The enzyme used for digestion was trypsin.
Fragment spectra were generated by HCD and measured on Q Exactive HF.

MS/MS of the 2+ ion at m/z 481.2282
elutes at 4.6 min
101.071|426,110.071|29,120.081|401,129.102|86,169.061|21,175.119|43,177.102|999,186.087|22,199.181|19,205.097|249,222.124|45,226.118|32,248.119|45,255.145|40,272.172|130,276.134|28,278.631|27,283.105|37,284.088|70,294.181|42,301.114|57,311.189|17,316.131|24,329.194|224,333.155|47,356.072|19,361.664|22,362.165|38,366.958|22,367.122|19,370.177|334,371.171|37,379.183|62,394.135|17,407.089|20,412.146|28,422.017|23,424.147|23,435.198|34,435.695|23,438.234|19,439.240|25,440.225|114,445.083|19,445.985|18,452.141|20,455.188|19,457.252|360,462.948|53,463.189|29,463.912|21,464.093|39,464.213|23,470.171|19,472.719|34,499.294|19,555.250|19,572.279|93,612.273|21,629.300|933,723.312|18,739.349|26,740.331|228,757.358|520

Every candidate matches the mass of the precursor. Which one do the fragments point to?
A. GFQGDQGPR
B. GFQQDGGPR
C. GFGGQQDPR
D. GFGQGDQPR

Best fit: A

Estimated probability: 99%
Fragment matches: immonium Q = 101.071; immonium F = 120.081; y1 = 175.119; a2 = 177.102; internal-QG = 186.087; b2 = 205.097; y2-NH3 = 255.145; y2 = 272.172; internal-FQ = 276.134; internal-QGD = 301.114; b3-NH3 = 316.131; y3 = 329.194; b3 = 333.155; y7-H2O++ = 370.177; y7++ = 379.183; y4-H2O = 439.240; y4-NH3 = 440.225; y4 = 457.252; prec-NH3++ = 472.719; y5-NH3 = 555.250; y5 = 572.279; y6-NH3 = 612.273; y6 = 629.300; y7-H2O = 739.349; y7-NH3 = 740.331; y7 = 757.358